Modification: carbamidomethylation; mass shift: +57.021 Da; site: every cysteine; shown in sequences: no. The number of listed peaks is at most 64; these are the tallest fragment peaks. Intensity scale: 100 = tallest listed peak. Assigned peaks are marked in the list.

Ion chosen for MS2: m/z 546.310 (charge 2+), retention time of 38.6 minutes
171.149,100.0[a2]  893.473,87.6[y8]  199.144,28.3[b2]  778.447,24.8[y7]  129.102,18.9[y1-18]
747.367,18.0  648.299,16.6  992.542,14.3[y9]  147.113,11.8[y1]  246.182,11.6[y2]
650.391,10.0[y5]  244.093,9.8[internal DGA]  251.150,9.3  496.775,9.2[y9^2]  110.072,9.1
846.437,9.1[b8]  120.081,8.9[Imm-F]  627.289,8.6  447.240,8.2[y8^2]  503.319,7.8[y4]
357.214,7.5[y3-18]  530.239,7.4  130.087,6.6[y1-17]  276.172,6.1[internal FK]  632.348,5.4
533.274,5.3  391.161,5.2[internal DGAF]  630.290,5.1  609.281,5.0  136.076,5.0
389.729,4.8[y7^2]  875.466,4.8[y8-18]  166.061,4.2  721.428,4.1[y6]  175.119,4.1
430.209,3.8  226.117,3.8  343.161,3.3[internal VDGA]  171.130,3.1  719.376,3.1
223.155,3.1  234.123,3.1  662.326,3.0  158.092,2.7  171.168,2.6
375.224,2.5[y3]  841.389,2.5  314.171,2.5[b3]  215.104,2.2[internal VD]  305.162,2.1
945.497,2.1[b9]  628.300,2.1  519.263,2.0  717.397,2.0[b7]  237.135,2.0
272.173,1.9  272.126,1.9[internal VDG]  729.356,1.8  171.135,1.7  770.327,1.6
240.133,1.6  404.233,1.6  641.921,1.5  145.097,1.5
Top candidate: VVDGAFKEVK
ID confidence: 0.99
PTMs: none; Calculated monoisotopic mass: 1090.6023 Da; Intensity explained: 73%; Bonds covered: 9 of 9; Protein match: Peroxiredoxin-2 (PRDX2, P32119); Location: 20-29; Species: Homo sapiens; Neutral mass: 1090.605 Da; Stretches of unproven order: none

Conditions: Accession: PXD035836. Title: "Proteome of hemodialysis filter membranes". The biological source of the sample is Homo sapiens. Sample conditions: material: hemodialysis membrane eluate; clinical group: end stage renal disease; treatment: hemodialysis; extract: chaotropic buffer elution; time: day 5; method: Orbitrap Exploris 480 with FAIMS. Enzymatic digestion was performed using trypsin. Fragmentation by HCD.